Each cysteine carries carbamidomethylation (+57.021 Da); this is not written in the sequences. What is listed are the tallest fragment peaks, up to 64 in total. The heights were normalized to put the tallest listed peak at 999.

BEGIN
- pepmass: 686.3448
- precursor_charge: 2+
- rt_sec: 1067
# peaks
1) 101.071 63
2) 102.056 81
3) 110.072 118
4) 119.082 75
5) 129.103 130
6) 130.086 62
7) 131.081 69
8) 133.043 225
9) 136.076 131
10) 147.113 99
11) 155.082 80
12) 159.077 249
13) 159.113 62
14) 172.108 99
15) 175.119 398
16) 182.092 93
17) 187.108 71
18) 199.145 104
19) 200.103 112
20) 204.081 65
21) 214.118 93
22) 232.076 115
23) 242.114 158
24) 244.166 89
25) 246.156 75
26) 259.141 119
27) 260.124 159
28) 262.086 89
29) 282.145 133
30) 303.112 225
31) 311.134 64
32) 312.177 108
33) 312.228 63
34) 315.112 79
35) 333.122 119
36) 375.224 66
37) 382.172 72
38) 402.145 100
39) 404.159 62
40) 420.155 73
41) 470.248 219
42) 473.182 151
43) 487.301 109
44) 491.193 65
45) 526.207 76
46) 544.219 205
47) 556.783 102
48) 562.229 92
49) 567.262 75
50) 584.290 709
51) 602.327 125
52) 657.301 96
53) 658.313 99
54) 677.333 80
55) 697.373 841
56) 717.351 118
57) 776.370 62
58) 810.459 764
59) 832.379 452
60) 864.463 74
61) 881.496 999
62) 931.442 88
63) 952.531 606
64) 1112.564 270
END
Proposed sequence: TGTCAALINGTHR [99%]
Precursor error: +1.9 ppm | Explained intensity: 71% | Measured neutral mass: 1370.675 Da
What each peak is:
  110.07 Imm-H
  131.08 a2
  133.04 Imm-C(cam)
  159.08 b2
  175.12 y1
  204.08 int CA-CO
  232.08 int CA
  242.11 b3-H2O
  260.12 b3
  262.09 int TC
  303.11 int CAA
  312.18 y2
  315.11 int TCA-H2O
  333.12 int TCA
  402.15 b4-H2O
  404.16 int TCAA
  420.16 b4
  470.25 y4
  473.18 b5-H2O
  491.19 b5
  544.22 b6-H2O
  556.78 y10²⁺
  562.23 b6
  567.26 y5-NH3
  584.29 y5
  657.30 b7-H2O
  677.33 prec-H2O²⁺
  697.37 y6
  810.46 y7
  864.46 y8-NH3
  881.50 y8
  952.53 y9
  1112.56 y10

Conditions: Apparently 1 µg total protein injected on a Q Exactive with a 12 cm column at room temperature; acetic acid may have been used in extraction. Peptides were generated by digestion with trypsin. The method of fragmentation was HCD.